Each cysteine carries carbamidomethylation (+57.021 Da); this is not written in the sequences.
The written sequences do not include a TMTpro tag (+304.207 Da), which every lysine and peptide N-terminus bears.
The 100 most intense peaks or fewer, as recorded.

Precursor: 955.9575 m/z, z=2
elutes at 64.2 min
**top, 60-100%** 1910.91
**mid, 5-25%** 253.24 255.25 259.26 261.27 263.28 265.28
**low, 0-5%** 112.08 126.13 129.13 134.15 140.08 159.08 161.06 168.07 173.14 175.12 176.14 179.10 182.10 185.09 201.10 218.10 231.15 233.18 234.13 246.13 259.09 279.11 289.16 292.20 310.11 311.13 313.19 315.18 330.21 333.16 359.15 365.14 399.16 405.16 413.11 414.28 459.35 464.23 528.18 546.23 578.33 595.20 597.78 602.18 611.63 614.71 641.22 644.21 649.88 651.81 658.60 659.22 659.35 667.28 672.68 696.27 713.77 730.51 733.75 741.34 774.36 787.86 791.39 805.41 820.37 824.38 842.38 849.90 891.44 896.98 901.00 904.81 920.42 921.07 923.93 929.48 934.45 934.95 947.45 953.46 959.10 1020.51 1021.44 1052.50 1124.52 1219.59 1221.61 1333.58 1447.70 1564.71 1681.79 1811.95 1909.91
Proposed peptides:
1. CLPSEEAQSEETAR 60%
2. none of these 40%
Annotation:
  126.13 reporter
  129.13 reporter
  134.15 reporter
  175.12 y1
  578.33 b2
  820.37 y7
  891.44 b5
  947.45 parent-NH3 2+
  1020.51 b6
  1219.59 b8
  1333.58 y12
  1564.71 b11
  1910.91 parent

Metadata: Taxonomy: Cricetulus griseus. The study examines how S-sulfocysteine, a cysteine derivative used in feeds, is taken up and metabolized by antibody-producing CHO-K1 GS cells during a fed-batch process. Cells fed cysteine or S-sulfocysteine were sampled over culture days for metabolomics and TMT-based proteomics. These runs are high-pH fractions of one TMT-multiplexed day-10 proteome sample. Digestion was done with trypsin. Spectra from timsTOF Pro.